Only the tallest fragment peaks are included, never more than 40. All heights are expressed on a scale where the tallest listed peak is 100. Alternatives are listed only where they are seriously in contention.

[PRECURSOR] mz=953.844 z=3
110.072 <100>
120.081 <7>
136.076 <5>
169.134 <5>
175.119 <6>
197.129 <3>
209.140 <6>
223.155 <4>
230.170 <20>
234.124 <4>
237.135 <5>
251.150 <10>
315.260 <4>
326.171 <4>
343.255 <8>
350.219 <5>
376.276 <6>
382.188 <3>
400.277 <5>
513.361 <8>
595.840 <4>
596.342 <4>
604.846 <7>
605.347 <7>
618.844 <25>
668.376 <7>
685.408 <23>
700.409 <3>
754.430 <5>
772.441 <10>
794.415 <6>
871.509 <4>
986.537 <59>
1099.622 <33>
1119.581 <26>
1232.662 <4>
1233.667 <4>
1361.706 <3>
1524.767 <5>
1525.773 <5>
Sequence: (tmt)-LGLGDSVDLHVYEIPVEYQTVQR 0.99
PTMs: a TMT 6/10/11-plex tag on the N-terminus
Explained intensity: 90%
Cleavages seen: 15 of 22
Species: Mus musculus
Order not shown by the fragments: G4-D5, P15-E17, Y18-Q22
Fragment ions:
110.072 → imm. H
136.076 → imm. Y
169.134 → int(PV-CO)
175.119 → y_1
197.129 → int(PV)
209.140 → int(HV-CO)
223.155 → int(LH-CO)
230.170 → whole tag
237.135 → int(HV)
251.150 → int(LH)
315.260 → a_1
326.171 → int(PVE)
343.255 → b_1
350.219 → int(LHV)
400.277 → b_2
513.361 → b_3
618.844 → b_10 2+
668.376 → b_11 2+
685.408 → b_5
754.430 → b_6-H2O
772.441 → b_6
794.415 → y_6
871.509 → b_7
986.537 → b_8
1099.622 → b_9
1119.581 → y_9
1232.662 → y_10
1233.667 → y_10 isotope
1361.706 → y_11
1524.767 → y_12
1525.773 → y_12 isotope

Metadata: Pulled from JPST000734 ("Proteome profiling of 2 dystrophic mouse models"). Sample species: Mus musculus. Sample conditions: strain: C57BL/6 background; material: tibialis anterior muscle; health: mixed: healthy and Duchenne muscular dystrophy models; time: 80 weeks of age; multiplexed genotypes: wild type, mdx, mdx52 (3 mice each); fraction: IEF fraction 31. Protein digestion was performed with trypsin. The measurements used Q Exactive as the mass spectrometer and HCD for fragmentation.